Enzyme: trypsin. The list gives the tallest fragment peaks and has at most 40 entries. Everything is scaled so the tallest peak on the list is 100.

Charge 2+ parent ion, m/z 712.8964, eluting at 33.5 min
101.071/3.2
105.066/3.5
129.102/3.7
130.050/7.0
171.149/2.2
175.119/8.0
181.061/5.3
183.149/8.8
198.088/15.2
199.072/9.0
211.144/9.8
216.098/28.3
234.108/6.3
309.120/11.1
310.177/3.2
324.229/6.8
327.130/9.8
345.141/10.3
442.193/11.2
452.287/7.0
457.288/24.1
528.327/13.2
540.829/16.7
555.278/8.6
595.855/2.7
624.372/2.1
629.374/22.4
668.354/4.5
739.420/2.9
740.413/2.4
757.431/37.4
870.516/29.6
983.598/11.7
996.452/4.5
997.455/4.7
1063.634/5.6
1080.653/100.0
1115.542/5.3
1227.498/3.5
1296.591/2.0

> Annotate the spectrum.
{"101.071": "imm Q", "130.050": "b1", "175.119": "y1", "183.149": "int PL-CO", "198.088": "int SQ-H2O", "199.072": "b2-H2O", "211.144": "int PL", "216.098": "int SQ", "324.229": "int PLL", "327.130": "b3-H2O", "345.141": "b3", "442.193": "b4", "452.287": "int QPLL", "457.288": "y4", "528.327": "y5", "540.829": "y10²⁺", "555.278": "b5", "595.855": "y11-H2O²⁺", "624.372": "int PLLQTA", "629.374": "y6", "739.420": "y7-H2O", "757.431": "y7", "870.516": "y8", "983.598": "y9", "1063.634": "y10-NH3", "1080.653": "y10"}

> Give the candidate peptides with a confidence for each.
[Acetyl]-SSQPLLQTAPGKR
Est. probability: 0.99

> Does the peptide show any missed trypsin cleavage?
1: after K12.

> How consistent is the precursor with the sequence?
Taking 712.8964 as the calculated m/z, the error equals -0.1 ppm.